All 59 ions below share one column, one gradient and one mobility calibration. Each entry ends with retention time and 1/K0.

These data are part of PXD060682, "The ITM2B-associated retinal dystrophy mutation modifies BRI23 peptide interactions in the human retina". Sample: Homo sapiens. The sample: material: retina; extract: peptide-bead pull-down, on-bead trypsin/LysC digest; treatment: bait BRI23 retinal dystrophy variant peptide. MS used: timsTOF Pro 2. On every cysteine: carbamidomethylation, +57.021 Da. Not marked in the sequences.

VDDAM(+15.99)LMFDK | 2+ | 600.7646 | 32.1 min | 0.906
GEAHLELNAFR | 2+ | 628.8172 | 24.0 min | 0.957
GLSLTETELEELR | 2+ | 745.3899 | 34.7 min | 1.040
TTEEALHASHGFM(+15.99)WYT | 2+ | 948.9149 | 28.5 min | 1.139
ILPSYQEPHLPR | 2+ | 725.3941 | 22.8 min | 1.030
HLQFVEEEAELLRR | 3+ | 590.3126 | 31.8 min | 0.886
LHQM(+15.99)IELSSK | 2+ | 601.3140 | 16.6 min | 0.927
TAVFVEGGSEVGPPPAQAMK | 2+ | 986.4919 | 26.8 min | 1.174
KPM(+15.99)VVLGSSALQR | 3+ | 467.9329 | 21.4 min | 0.801
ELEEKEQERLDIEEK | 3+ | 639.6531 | 14.4 min | 0.936
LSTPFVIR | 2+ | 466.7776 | 30.1 min | 0.812
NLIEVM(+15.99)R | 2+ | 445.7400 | 24.3 min | 0.783
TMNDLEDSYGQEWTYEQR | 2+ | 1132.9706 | 30.0 min | 1.188
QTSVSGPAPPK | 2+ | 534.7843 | 8.8 min | 0.820
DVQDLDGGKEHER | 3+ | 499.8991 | 7.5 min | 0.785
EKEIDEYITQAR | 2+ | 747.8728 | 19.6 min | 1.010
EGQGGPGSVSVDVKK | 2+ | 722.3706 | 10.8 min | 0.987
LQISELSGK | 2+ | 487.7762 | 20.7 min | 0.825
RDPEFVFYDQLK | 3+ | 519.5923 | 32.4 min | 0.820
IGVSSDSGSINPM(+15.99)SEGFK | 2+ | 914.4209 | 28.3 min | 1.102
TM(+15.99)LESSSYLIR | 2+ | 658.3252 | 23.7 min | 0.968
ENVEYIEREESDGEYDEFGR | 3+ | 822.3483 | 25.3 min | 0.935
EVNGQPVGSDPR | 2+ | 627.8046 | 8.0 min | 0.926
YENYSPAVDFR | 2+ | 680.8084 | 23.8 min | 0.968
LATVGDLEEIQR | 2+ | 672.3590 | 27.2 min | 0.967
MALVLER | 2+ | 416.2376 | 23.6 min | 0.770
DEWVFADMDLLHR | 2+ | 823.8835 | 41.6 min | 1.090
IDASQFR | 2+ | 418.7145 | 14.6 min | 0.757
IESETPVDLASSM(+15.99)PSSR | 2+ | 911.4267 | 27.5 min | 1.112
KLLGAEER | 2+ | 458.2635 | 7.8 min | 0.825
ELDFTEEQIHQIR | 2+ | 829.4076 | 26.4 min | 1.083
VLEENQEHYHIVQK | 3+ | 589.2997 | 11.7 min | 0.849
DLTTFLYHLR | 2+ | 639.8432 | 41.3 min | 0.969
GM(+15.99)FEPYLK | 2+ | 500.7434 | 29.0 min | 0.854
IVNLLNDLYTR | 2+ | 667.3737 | 37.9 min | 0.973
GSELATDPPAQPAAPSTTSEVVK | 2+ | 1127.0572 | 20.0 min | 1.237
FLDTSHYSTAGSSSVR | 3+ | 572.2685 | 15.7 min | 0.882
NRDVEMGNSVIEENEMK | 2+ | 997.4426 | 19.0 min | 1.164
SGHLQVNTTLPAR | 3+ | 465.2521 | 15.7 min | 0.837
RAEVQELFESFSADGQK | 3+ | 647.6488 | 34.8 min | 0.914
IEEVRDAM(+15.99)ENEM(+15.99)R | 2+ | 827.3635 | 18.4 min | 1.094
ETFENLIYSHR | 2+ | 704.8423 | 29.9 min | 1.001
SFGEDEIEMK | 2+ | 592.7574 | 20.9 min | 0.904
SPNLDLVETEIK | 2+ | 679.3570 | 31.6 min | 0.992
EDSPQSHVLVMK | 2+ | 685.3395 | 15.7 min | 0.984
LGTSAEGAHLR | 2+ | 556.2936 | 9.0 min | 0.925
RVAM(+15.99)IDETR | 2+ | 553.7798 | 10.8 min | 0.885
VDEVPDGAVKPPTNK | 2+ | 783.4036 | 13.9 min | 1.043
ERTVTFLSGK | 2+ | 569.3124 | 18.1 min | 0.900
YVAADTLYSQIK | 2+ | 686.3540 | 27.7 min | 0.977
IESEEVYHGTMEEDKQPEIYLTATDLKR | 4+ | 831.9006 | 28.8 min | 1.048
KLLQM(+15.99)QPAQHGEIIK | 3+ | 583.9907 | 17.4 min | 0.898
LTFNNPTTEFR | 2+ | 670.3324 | 28.0 min | 0.969
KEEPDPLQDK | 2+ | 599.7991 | 9.7 min | 0.891
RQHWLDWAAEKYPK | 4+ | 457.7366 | 25.5 min | 0.806
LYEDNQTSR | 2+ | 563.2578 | 6.9 min | 0.864
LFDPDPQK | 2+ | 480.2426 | 15.6 min | 0.820
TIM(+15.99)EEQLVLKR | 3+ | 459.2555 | 24.3 min | 0.755
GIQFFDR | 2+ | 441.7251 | 27.0 min | 0.782